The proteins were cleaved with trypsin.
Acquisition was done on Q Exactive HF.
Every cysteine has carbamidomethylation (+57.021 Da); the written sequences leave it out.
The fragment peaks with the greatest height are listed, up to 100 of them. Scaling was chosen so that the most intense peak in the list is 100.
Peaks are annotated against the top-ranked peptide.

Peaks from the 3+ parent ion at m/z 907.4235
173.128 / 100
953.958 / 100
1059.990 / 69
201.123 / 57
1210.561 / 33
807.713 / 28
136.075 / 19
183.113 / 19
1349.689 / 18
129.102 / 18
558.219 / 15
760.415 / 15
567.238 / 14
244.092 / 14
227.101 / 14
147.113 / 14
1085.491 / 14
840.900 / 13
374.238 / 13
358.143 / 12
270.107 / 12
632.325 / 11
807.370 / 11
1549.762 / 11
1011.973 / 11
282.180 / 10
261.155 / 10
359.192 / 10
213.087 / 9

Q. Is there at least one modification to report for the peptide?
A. No reportable modification.

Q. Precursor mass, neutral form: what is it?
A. Applying (m/z − 1.00728) × 3 yields 2719.249 Da.

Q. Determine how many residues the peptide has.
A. Residues: 24.

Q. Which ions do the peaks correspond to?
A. y1 +K 147.113 | y2 +N 261.155 | y3 +L 374.238 | y5 +EE 632.325 | y6 +K 760.415 | y11 1349.689 | y13 +AE 1549.762 | y14 2+ +M 840.900 | y16 2+ +PE 953.958 | y18 2+ +PD 1059.990 | b2 +SI 201.123 | b4 +GT 359.192 | y1-H2O 129.102 | b2-H2O 183.113 | a2 173.128 | int PD 213.087 | int PE 227.101 | int EN 244.092 | int PEM 358.143 | int PEMAE 558.219

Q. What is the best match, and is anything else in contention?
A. SIGTENPDPEMAEFEAELKEELNK - 99%

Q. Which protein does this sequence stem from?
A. Fumarate hydratase, alpha subunit (NAMH_1233, B9L5I8, Nautilia profundicola), residues 213 to 236.

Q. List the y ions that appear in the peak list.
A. y1, y2, y3, y5, y6, y11, y13, y14, y16 and y18.

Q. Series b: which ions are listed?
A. b2 and b4.

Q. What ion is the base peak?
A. Assignment for m/z 173.128: a2, i.e. the first 2 residues (SI), charge 1+, minus CO.